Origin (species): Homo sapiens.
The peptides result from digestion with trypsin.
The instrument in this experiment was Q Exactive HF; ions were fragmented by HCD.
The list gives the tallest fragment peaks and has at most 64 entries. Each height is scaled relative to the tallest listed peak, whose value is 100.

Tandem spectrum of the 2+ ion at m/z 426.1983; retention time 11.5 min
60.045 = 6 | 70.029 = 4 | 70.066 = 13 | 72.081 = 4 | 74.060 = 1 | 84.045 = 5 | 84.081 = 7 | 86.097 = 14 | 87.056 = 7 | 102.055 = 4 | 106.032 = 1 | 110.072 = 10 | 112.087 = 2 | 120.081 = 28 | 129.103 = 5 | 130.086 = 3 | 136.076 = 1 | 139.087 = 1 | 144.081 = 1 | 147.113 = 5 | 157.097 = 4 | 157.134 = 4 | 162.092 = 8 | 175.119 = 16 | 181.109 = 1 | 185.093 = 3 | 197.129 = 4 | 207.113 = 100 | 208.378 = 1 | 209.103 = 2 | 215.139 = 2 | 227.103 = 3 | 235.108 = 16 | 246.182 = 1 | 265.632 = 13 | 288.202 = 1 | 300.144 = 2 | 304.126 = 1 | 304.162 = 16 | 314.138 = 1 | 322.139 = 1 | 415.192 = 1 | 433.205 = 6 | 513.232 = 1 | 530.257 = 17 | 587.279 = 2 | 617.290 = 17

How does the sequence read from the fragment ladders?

The neutral mass calculated from the precursor m/z 426.1983 and charge 2+ is 850.382 Da.

The y series goes from the C-terminus, and its starting value is water plus a proton (19.018):
y1 175.119: +156.101 = R
y2 304.162: +129.043 = E
y3 433.205: +129.043 = E
y4 530.257: +97.052 = P
y5 617.290: +87.033 = S
Delta mass, final y ion to intact peptide (MH+): 234.10 = a mass that would fit A + Y, or F + S, or H + P

Stepping through the b ions from the N-terminus, beginning from a proton (1.007):
b2 235.108: +234.101 = a mass that would fit A + Y, or F + S, or H + P
b3 322.139: +87.031 = S

These singly charged ions give only part of the sequence: (234.101 Da)SPEER.

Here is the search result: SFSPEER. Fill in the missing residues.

- SF: calculated 234.100, observed 234.101
The whole peptide comes to 850.382 Da, against 850.382 measured.

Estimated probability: 98%
Explained peaks:
- 207.113: a2
- 120.081: immonium F
- 530.257: y4
- 617.290: y5
- 235.108: b2
- 175.119: y1
- 304.162: y2
- 265.632: y4^2
- 70.066: immonium P
- 60.045: a1
- 433.205: y3
- 84.045: immonium E-H2O
- 157.097: int. SP-CO
- 102.055: immonium E
- 185.093: int. SP
- 227.103: int. PE
- 112.087: immonium R-NH3
- 300.144: y5-H2O^2
- 513.232: y4-NH3
- 322.139: b3
- 415.192: y3-H2O
- 304.126: b3-H2O